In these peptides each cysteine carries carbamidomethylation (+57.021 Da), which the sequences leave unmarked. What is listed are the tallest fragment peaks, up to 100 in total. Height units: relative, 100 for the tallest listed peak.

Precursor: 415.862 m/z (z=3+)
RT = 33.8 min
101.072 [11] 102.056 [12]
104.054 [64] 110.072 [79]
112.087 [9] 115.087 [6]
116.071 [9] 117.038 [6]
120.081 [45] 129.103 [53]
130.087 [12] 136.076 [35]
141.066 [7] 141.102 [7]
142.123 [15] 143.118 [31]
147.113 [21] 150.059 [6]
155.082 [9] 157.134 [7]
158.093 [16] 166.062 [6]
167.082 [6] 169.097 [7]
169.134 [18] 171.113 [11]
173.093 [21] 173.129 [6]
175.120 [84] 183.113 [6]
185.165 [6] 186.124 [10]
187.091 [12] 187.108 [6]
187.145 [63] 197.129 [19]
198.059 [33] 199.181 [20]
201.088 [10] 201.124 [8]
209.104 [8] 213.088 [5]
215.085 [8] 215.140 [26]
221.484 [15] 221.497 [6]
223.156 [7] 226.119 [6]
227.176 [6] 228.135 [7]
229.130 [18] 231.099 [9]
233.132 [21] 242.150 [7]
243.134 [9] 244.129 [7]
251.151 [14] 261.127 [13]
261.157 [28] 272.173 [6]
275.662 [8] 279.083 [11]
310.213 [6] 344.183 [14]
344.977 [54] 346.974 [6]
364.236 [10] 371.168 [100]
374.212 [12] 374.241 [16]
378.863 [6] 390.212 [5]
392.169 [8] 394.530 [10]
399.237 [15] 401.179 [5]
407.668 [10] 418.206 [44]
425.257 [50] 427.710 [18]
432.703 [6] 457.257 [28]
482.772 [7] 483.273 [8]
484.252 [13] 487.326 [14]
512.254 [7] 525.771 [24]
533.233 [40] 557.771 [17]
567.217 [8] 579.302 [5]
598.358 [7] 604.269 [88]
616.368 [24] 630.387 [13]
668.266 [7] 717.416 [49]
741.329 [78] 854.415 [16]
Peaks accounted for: 175.120 (y1) | 418.206 (y3) | 533.233 (y4) | 604.269 (y5) | 741.329 (y6) | 371.168 (y6 2+) | 854.415 (y7) | 427.710 (y7 2+) | 484.252 (y8 2+) | 557.771 (y9 2+) | 279.083 (b2) | 392.169 (b3) | 158.093 (y1-NH3) | 401.179 (y3-NH3) | 525.771 (y9-CH4SO 2+) | 215.085 (b2-CH4SO) | 394.530 (precursor-CH4SO 3+) | 364.236 (internal LIH) | 374.212 (internal M[+15.9949]LI) | 101.072 (immonium Q) | 104.054 (immonium M) | 110.072 (immonium H) | 112.087 (immonium R-NH3)
Sequence: MM[+15.9949]LIHADQDR
ID confidence: 0.75
Runners-up: M[+15.9949]MLIHADQDR (confidence 0.20)
The peaks do not settle the modification site.
Protein match: Coatomer subunit beta (COPB1, P53618); Protein positions: 195-204; Observed mass: 1244.564 Da

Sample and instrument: The sample material stems from Homo sapiens. Sample conditions: material: bladder tissue; method: LC-MS/MS, Q Exactive HF. Fragmented using HCD.